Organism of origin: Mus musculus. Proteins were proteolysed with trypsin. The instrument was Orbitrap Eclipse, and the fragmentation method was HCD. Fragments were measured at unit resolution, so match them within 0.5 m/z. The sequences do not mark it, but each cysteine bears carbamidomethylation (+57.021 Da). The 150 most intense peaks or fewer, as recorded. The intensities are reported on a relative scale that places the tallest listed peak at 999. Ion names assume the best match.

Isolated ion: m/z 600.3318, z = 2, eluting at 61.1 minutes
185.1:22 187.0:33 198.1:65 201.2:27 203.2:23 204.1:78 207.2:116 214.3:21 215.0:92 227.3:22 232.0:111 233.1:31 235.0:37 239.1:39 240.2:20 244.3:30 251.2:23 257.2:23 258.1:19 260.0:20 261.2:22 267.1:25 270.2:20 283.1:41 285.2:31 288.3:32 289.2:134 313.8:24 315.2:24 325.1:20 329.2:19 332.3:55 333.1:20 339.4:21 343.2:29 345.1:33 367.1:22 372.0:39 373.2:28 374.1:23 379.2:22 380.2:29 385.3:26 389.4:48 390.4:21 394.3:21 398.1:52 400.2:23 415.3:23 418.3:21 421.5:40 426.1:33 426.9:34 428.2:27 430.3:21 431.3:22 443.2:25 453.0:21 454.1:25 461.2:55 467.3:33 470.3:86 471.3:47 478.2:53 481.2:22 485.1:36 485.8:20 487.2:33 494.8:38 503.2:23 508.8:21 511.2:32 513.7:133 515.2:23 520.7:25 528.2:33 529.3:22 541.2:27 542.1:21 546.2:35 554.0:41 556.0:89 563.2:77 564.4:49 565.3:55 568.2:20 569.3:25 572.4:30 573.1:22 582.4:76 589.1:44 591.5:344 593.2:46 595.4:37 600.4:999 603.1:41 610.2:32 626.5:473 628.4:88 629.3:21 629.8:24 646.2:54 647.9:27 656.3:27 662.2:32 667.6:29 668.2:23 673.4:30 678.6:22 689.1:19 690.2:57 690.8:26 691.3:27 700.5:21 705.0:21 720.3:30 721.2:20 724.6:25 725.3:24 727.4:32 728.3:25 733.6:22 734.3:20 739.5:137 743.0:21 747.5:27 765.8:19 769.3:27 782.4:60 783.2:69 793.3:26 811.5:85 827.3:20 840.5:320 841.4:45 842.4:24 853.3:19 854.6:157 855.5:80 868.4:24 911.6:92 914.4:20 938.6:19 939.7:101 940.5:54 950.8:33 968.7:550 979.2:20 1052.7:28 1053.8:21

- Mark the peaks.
  a2 at 204.1, b2 at 232.0, a3 at 261.2, y2 at 288.3, b3 at 289.2, b5 at 461.2, y11-18^2 at 556.0, precursor-18^2 at 591.5, y6 at 626.5, y7 at 739.5, y8 at 840.5, y8 iso1 at 841.4, y9 at 911.6, y10 at 968.7

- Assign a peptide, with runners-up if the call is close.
  ACGATLPALGLR
Estimated confidence: 99%
Runners-up: none in contention